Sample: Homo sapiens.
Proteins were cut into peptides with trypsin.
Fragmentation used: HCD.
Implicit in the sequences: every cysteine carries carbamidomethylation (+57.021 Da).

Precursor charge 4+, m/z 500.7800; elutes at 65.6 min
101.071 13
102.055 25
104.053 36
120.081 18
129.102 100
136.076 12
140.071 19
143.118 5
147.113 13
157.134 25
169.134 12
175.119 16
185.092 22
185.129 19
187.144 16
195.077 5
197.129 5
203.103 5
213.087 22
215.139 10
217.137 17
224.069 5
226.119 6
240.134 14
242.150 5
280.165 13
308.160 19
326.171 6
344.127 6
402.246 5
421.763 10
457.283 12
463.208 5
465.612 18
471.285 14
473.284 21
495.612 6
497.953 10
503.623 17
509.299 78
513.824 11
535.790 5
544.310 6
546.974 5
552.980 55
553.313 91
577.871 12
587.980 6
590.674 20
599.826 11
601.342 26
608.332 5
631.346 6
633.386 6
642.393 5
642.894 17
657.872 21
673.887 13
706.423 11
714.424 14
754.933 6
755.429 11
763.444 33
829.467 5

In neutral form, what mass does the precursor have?
1999.091 Da, obtained as 4 × (m/z − 1.00728).

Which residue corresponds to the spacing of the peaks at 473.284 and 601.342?
The gap is 128.058, which matches glutamine (Q), residue mass 128.059.

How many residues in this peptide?
17 amino acid residues.

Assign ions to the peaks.
175.119 -> y(1) +R; 402.246 -> y(3) +QV; 473.284 -> y(4) +A; 601.342 -> y(5) +Q; 714.424 -> y(6) +L; 421.763 -> y(7)^2 +K; 457.283 -> y(8)^2 +A; 513.824 -> y(9)^2 +L; 577.871 -> y(10)^2 +K; 642.393 -> y(11)^2 +E; 706.423 -> y(12)^2 +Q; 471.285 -> y(12)^3; 763.444 -> y(13)^2 +N; 509.299 -> y(13)^3; 552.980 -> y(14)^3 +M; 590.674 -> y(15)^3 +I; 633.386 -> y(11)-18^2; 754.933 -> y(13)-17^2; 213.087 -> b(2)-18; 326.171 -> b(3)-18; 102.055 -> a(1); 203.103 -> a(2); 157.134 -> LA-28 internal; 185.129 -> LA internal; 187.144 -> TI-28 internal; 197.129 -> TI-18 internal; 215.139 -> TI internal; 242.150 -> LQ internal; 101.071 -> imm. Q; 104.053 -> imm. M; 553.313 -> y(14)^3 13C; 755.429 -> y(13)-17^2 13C

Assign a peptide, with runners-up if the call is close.
1. ETIMNQEKLAKLQAQVR, almost certain

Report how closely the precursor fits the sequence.
Error in ppm: +1.2 (calculated m/z 500.7794).

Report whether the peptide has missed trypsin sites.
2, on the C-terminal side of K8 and K11.

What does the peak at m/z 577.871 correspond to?
The peak at m/z 577.871 belongs to y(10)^2, i.e. the last 10 residues (KLAKLQAQVR), charge 2+.